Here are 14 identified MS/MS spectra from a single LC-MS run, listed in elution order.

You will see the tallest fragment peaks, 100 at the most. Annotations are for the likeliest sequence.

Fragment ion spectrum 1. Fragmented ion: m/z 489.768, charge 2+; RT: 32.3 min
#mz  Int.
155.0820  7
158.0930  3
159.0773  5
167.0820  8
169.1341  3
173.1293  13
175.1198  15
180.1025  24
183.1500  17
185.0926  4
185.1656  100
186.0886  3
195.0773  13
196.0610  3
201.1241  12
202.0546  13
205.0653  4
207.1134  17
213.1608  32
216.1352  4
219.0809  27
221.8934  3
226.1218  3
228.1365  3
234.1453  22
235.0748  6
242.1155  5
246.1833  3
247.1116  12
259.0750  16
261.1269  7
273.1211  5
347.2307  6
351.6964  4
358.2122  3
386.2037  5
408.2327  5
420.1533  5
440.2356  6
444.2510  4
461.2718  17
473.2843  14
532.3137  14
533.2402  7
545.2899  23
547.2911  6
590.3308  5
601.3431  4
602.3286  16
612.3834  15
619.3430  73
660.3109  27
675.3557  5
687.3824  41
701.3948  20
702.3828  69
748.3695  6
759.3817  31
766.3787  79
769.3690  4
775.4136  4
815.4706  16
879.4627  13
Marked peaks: 234.1453 -> y(2) +SK; 347.2307 -> y(3) +L; 461.2718 -> y(4) +N; 532.3137 -> y(5) +A; 619.3430 -> y(6) +S; 766.3787 -> y(7) +M[Oxidation]; 879.4627 -> y(8) +L; 440.2356 -> y(8)²⁺; 213.1608 -> b(2) +VL; 216.1352 -> y(2)-H2O; 444.2510 -> y(4)-NH3; 702.3828 -> y(7)-CH4SO; 748.3695 -> y(7)-H2O; 815.4706 -> y(8)-CH4SO; 408.2327 -> y(8)-CH4SO²⁺; 185.1656 -> a(2); 273.1211 -> int SAN; 386.2037 -> int SANL; 420.1533 -> int M[Oxidation]SAN
Call: VLM[Oxidation]SANLSK
ID confidence: 99%
Formula: C41H75N11O14S | Stretches of unproven order: S8-K9

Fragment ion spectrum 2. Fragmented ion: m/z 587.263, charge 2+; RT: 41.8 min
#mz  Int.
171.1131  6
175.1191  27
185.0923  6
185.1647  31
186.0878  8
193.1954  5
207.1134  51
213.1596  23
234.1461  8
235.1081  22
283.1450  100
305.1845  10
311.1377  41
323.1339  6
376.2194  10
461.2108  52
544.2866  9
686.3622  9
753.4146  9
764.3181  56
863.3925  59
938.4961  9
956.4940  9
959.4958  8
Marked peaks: 175.1191 -> y(1) +R; 461.2108 -> y(5); 764.3181 -> y(8) +STD; 863.3925 -> y(9) +V; 311.1377 -> b(2) +YF; 283.1450 -> a(2)
Call: YFVSTDGGGDR
ID confidence: 90%
Formula: C50H72N14O19 | Stretches of unproven order: Y1-F2, S4-D6, G7-D10

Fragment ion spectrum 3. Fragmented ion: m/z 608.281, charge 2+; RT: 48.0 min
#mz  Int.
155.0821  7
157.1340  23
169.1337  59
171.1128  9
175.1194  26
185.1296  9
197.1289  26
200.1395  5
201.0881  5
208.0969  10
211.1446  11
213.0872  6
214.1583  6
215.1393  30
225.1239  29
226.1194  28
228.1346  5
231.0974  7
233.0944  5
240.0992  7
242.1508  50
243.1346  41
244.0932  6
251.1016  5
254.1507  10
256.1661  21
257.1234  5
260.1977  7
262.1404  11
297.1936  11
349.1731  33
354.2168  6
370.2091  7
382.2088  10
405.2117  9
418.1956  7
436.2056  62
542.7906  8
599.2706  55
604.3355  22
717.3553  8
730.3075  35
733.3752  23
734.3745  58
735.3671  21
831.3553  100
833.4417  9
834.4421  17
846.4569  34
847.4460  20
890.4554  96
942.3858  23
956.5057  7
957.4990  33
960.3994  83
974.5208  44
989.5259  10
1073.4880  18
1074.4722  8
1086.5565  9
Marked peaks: 262.1404 -> y(2) +DK; 349.1731 -> y(3) +S; 436.2056 -> y(4) +S; 599.2706 -> y(5) +Y; 730.3075 -> y(6) +M; 831.3553 -> y(7) +T; 960.3994 -> y(8) +E; 1073.4880 -> y(9) +I; 256.1661 -> b(3) +AAI; 418.1956 -> y(4)-H2O; 942.3858 -> y(8)-H2O
Call: AAIETMYSSDK
ID confidence: 99%
Formula: C51H82N12O20S | Stretches of unproven order: D10-K11

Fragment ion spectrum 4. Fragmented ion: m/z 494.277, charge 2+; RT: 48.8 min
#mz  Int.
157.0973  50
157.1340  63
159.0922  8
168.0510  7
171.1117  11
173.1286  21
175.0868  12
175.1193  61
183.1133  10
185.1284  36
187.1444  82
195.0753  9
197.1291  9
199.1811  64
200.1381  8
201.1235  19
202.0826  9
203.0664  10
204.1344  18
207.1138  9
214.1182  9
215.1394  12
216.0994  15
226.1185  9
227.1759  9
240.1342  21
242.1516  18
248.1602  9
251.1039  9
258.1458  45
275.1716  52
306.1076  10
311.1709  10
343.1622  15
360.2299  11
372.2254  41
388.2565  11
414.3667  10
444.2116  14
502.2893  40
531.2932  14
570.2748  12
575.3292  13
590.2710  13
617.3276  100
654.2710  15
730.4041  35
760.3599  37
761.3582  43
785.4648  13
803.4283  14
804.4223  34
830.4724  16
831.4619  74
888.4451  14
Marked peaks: 275.1716 -> y(2) +QK; 388.2565 -> y(3) +L; 617.3276 -> y(5) +ND; 730.4041 -> y(6) +I; 831.4619 -> y(7) +T; 157.0973 -> b(2) +GV; 258.1458 -> b(3) +T; 240.1342 -> b(3)-H2O; 343.1622 -> int IND; 444.2116 -> int TIND
Call: GVTINDLQK
ID confidence: 98%
Formula: C42H74N12O15 | Stretches of unproven order: G1-V2, N5-D6, Q8-K9

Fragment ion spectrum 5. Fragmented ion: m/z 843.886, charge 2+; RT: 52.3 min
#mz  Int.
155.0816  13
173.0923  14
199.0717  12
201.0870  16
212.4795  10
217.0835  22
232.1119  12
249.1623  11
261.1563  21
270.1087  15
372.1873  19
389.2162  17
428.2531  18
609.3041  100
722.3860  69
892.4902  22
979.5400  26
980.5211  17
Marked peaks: 261.1563 -> y(2) +NK; 389.2162 -> y(3) +Q; 609.3041 -> y(5) +GY; 722.3860 -> y(6) +L; 892.4902 -> y(8) +GI; 201.0870 -> b(2) +EA; 372.1873 -> y(3)-NH3; 270.1087 -> b(3)-H2O; 173.0923 -> a(2); 199.0717 -> int SE-H2O; 217.0835 -> int SE
Call: EASEGSM[Oxidation]SGILGYQNK
ID confidence: 90%
Formula: C69H111N19O28S | Stretches of unproven order: E1-A2, S3-S8, G9-I10, G12-Y13, N15-K16

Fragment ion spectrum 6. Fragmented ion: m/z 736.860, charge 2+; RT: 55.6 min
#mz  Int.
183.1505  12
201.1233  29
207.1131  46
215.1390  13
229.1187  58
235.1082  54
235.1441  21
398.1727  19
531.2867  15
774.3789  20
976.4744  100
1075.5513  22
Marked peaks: 531.2867 -> y(4); 774.3789 -> y(6) +QD; 976.4744 -> y(8) +TT; 1075.5513 -> y(9) +V; 235.1082 -> b(2) +AY; 398.1727 -> b(3) +Y; 207.1131 -> a(2); 201.1233 -> int VT
Call: AYYVTTQDENLR
ID confidence: 90%
Formula: C64H97N17O23 | Stretches of unproven order: A1-Y2, Q7-D8, E9-R12

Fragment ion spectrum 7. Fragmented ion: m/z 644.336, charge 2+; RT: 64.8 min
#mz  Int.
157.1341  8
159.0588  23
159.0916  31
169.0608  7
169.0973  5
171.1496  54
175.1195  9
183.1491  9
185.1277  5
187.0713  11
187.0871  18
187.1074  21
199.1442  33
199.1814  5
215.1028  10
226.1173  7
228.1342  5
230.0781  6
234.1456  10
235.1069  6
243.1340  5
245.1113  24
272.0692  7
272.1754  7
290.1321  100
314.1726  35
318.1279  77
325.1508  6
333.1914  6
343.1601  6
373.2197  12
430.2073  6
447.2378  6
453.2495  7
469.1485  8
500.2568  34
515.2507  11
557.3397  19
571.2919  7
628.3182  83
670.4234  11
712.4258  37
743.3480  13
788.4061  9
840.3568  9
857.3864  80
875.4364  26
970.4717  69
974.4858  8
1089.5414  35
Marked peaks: 333.1914 -> y(2) +WK; 447.2378 -> y(3) +N; 788.4061 -> y(7); 875.4364 -> y(8) +S; 1089.5414 -> y(10) +DV; 199.1442 -> b(2) +VV; 314.1726 -> b(3) +D; 430.2073 -> y(3)-NH3; 171.1496 -> a(2); 159.0916 -> imm. W
Call: VVDVSGVNANWK
ID confidence: 99%
Formula: C57H90N16O18 | Stretches of unproven order: G6-A9, W11-K12

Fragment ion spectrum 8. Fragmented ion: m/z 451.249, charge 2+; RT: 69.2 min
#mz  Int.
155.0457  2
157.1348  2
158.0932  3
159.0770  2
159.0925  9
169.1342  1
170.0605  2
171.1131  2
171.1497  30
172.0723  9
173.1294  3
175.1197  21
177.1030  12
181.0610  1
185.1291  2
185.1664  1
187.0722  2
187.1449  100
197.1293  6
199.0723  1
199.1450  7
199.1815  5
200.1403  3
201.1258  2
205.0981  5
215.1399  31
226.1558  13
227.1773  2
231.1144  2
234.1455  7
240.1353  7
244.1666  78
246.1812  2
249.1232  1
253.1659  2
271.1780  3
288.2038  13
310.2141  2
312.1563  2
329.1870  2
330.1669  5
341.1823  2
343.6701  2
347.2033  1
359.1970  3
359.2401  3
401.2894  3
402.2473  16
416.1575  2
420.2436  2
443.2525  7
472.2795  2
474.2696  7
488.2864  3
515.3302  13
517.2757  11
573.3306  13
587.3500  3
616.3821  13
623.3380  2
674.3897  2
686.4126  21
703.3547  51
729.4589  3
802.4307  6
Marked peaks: 175.1197 -> y(1) +R; 288.2038 -> y(2) +L; 402.2473 -> y(3) +N; 517.2757 -> y(4) +D; 703.3547 -> y(5) +W; 802.4307 -> y(6) +V; 199.1450 -> b(2) +VV; 158.0932 -> y(1)-NH3; 271.1780 -> y(2)-NH3; 343.6701 -> y(5)-NH3²⁺; 171.1497 -> a(2); 416.1575 -> int WDN; 159.0925 -> imm. W
Call: VVWDNLR
ID confidence: 99%
Formula: C41H64N12O11 | Stretches of unproven order: none

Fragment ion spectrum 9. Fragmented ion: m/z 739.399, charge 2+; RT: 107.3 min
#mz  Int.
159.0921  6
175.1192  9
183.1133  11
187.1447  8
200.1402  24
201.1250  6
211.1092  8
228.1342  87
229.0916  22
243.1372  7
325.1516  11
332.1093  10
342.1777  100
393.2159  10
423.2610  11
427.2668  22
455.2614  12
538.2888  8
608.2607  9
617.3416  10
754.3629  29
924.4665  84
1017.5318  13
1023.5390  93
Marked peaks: 423.2610 -> y(3) +YIK; 538.2888 -> y(4) +D; 754.3629 -> y(6) +TD; 924.4665 -> y(8) +GI; 1023.5390 -> y(9) +V; 228.1342 -> b(2) +LN; 342.1777 -> b(3) +N; 455.2614 -> b(4) +I; 211.1092 -> b(2)-NH3; 325.1516 -> b(3)-NH3; 200.1402 -> a(2); 427.2668 -> a(4); 229.0916 -> int NN; 332.1093 -> int TDD
Call: LNNIVGITDDYIK
ID confidence: 99%
Formula: C66H108N16O22 | Stretches of unproven order: L1-N2, G6-I7, T8-D9, Y11-K13

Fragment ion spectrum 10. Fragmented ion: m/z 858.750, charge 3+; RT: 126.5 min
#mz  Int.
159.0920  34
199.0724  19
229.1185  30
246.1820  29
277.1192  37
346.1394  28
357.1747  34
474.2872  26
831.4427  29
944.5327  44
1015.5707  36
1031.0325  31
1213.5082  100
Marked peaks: 246.1820 -> y(2) +VK; 831.4427 -> y(7); 944.5327 -> y(8) +L; 1015.5707 -> y(9) +A; 277.1192 -> b(2) +FE; 346.1394 -> b(3)-H2O; 229.1185 -> int LD
Call: FESVNYAGTNTNNFALDELVEVK
ID confidence: 90%
Formula: C114H172N28O40 | Stretches of unproven order: F1-E2, S3-F14, D17-E21, V22-K23

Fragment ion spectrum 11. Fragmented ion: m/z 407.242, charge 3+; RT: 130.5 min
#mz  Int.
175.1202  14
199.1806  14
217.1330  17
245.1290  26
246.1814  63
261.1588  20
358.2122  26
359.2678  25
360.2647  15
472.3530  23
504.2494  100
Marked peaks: 246.1814 -> y(2) +VK; 359.2678 -> y(3) +I; 472.3530 -> y(4) +L; 504.2494 -> b(4); 217.1330 -> int PF-CO; 245.1290 -> int PF; 261.1588 -> int FL; 358.2122 -> int PFL
Call: KM[Oxidation]EVPFLIVK
ID confidence: 90%
Formula: C58H98N12O14S | Stretches of unproven order: K1-V4, P5-F6, V9-K10

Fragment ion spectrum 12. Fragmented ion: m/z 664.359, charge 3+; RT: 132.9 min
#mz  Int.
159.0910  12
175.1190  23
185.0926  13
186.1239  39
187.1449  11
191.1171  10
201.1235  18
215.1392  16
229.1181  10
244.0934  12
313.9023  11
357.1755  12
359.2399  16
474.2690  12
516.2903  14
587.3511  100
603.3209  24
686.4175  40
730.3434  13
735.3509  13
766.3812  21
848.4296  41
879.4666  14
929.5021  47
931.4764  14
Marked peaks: 175.1190 -> y(1) +R; 359.2399 -> y(3) +IA; 474.2690 -> y(4) +D; 587.3511 -> y(5) +I; 686.4175 -> y(6) +V; 929.5021 -> y(8) +DQ; 735.3509 -> b(7); 848.4296 -> b(8) +I; 931.4764 -> b(9)-H2O; 186.1239 -> a(2); 187.1449 -> int IT-CO; 201.1235 -> int LD-CO; 215.1392 -> int IT; 229.1181 -> int LD; 244.0934 -> int DQ; 357.1755 -> int LDQ
Call: NVVHNGNITLDQVIDIAR
ID confidence: 90%
Formula: C85H143N27O28 | Stretches of unproven order: N1-N7, T9-L10, D11-Q12, I16-A17

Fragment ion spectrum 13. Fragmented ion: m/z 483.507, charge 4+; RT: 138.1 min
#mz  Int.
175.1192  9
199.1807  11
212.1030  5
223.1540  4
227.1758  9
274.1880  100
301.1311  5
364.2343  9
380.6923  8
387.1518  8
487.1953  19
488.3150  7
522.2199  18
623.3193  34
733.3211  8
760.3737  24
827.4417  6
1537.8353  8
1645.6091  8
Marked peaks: 175.1192 -> y(1) +R; 274.1880 -> y(2) +V; 623.3193 -> y(5) +YAD; 760.3737 -> y(6) +H; 380.6923 -> y(6)²⁺; 522.2199 -> b(4); 733.3211 -> b(6) +PN; 301.1311 -> b(5)-H2O²⁺; 199.1807 -> int LL-CO; 212.1030 -> int PN; 227.1758 -> int LL; 364.2343 -> int LLH; 487.1953 -> int HYAD
Call: YKDDPNVLLLHYADVR
ID confidence: 90%
Formula: C88H135N23O26 | Stretches of unproven order: Y1-D4, P5-N6, V7-L10, Y12-D14

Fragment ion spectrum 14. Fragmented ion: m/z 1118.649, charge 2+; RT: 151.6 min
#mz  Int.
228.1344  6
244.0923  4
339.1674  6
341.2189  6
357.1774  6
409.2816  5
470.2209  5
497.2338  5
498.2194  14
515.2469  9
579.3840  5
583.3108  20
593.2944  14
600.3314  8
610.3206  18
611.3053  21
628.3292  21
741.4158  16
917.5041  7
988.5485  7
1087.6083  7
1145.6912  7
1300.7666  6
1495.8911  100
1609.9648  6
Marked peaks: 917.5041 -> y(8); 988.5485 -> y(9) +A; 1087.6083 -> y(10) +V; 1495.8911 -> y(14); 515.2469 -> b(5); 628.3292 -> b(6) +L; 741.4158 -> b(7) +I; 497.2338 -> b(5)-H2O; 498.2194 -> b(5)-NH3; 610.3206 -> b(6)-H2O; 611.3053 -> b(6)-NH3; 228.1344 -> int NL; 244.0923 -> int EN; 339.1674 -> int ENL-H2O; 341.2189 -> int NLI; 357.1774 -> int ENL; 409.2816 -> int PVLV; 579.3840 -> int PVLVVA
Call: IGTENLIPVLVVAGALETLWK
ID confidence: 90%
Formula: C105H174N24O29 | Stretches of unproven order: I1-N5, P8-V11, G14-K21

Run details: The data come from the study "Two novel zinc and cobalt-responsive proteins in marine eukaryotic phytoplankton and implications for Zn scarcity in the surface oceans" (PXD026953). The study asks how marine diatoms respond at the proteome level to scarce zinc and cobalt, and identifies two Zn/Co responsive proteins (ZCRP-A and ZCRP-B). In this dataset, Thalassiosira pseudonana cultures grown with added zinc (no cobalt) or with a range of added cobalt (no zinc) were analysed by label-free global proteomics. Sample details: organism: Thalassiosira pseudonana; strain: CCMP1335; material: whole cells; treatment: cobalt added (no zinc); time: log phase; medium: EDTA-buffered trace metal seawater medium. Digestion: trypsin. What were the spectra measured on? Q Exactive.